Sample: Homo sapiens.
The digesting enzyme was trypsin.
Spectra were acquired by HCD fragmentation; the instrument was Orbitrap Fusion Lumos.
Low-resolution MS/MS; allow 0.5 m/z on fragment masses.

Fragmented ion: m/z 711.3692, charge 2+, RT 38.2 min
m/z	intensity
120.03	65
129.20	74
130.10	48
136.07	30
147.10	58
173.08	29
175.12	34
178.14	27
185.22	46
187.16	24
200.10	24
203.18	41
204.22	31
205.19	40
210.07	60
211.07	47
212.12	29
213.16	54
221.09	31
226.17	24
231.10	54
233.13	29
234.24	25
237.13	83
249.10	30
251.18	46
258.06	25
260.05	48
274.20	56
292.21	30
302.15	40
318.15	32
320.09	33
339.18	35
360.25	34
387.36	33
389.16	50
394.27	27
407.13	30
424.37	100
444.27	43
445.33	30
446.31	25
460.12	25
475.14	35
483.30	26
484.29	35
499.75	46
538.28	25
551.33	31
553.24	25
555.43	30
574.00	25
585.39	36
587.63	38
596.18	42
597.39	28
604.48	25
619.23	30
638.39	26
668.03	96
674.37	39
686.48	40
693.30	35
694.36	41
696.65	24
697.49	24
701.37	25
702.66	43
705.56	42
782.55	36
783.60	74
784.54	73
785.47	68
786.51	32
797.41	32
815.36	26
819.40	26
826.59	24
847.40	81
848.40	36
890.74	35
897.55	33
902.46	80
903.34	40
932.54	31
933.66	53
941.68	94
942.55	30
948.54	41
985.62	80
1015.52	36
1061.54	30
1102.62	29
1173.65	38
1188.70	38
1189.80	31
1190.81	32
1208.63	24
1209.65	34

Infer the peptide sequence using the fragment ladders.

With a charge of 2+, the precursor at m/z 711.3692 amounts to 1420.724 Da as a neutral molecule.

From a start of water plus a proton (19.018), the y ions read from the C-terminal end:
y1 175.12: +156.10 = R
y2 274.20: +99.08 = V
y3 389.16: +114.96 = D
y5 585.39: +196.23 = possibly P + V
y6 686.48: +101.09 = T
y7 815.36: +128.88 = E
y8 902.46: +87.10 = S
y9 1015.52: +113.06 = L/I
y10 1102.62: +87.10 = S
y11 1173.65: +71.03 = A
Step from the last y ion to MH+: 248.08 = possibly F + T, or M(+15.99) + T

In the b series, reading runs from the N-terminus and begins at a proton (1.007):
b2 249.10: +248.09 = possibly F + T, or M(+15.99) + T
b3 320.09: +70.99 = A
b4 407.13: +87.04 = S

The steps fix (248.09 Da)ASLSET(196.23 Da)DVR, where a mass stands for residues that they leave open. Each L may be isoleucine.

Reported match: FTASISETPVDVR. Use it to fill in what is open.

The gap of 248.09 is FT, calculated 248.116.
The gap of 196.23 is PV, calculated 196.121.
Calculated mass 1420.720 Da; observed 1420.724 Da.

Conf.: very high, 99%
Peak labels:
y1 175.12
y2 274.20
y3 389.16
y5 585.39
y6 686.48
y7 815.36
y8 902.46
y9 1015.52
y10 1102.62
y11 1173.65
b2 249.10
b3 320.09
b4 407.13
b2-18 231.10
b3-18 302.15
b8-18 819.40
a2 221.09
a3 292.21
prec-18(2+) 702.66
y8+i 903.34